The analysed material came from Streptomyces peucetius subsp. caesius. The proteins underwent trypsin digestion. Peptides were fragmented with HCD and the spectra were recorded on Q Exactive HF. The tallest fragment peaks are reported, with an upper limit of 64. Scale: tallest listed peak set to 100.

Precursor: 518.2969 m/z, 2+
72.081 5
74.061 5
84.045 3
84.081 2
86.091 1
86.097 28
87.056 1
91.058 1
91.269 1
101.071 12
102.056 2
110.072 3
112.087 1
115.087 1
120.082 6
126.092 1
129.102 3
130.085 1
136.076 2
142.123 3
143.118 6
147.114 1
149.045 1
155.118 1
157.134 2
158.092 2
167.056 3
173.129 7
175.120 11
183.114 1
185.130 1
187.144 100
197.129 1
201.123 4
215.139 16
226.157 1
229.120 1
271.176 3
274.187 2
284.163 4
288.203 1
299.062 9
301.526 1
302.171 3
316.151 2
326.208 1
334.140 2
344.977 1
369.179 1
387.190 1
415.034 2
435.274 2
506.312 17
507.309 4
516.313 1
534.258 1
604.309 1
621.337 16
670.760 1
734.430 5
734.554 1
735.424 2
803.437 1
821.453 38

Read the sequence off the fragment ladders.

The precursor at m/z 518.2969, charge 2+, has a neutral mass of 1034.579 Da.

y ladder (C-terminus first), start = water + proton (19.018):
y1 175.120: +156.102 = R
y2 288.203: +113.083 = L/I
y3 435.274: +147.071 = F
y4 506.312: +71.038 = A
y5 621.337: +115.025 = D
y6 734.430: +113.093 = L/I
y7 821.453: +87.023 = S
Intact peptide (MH+) less the final y ion: 214.13 = possibly L/I + T

Take a proton (1.007) as the start and read the b series from the N-terminus:
b2 215.139: +214.132 = possibly L/I + T
b3 302.171: +87.032 = S

The steps fix <214.132>SLDAFLR, where a mass stands for residues that they leave open. L is written for L/I.

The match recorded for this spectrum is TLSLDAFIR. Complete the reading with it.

214.132: TL, 214.132 by calculation
Calculated mass 1034.576 Da; observed 1034.579 Da.

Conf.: near certain, 99%
Identified fragments: {"187.144": "a2", "821.453": "y7", "86.097": "imm(L/I)", "506.312": "y4", "621.337": "y5", "215.139": "b2", "175.120": "y1", "173.129": "internal LS-CO", "120.082": "imm(F)", "734.430": "y6", "74.061": "a1", "284.163": "b3-H2O", "201.123": "internal LS", "271.176": "y2-NH3", "302.171": "b3", "316.151": "internal SLD", "334.140": "internal DAF", "158.092": "y1-NH3", "435.274": "y3", "288.203": "y2", "387.190": "internal SLDA", "197.129": "b2-H2O", "803.437": "y7-H2O", "604.309": "y5-NH3", "183.114": "internal LS-H2O", "112.087": "imm(R-NH3)", "229.120": "internal LD"}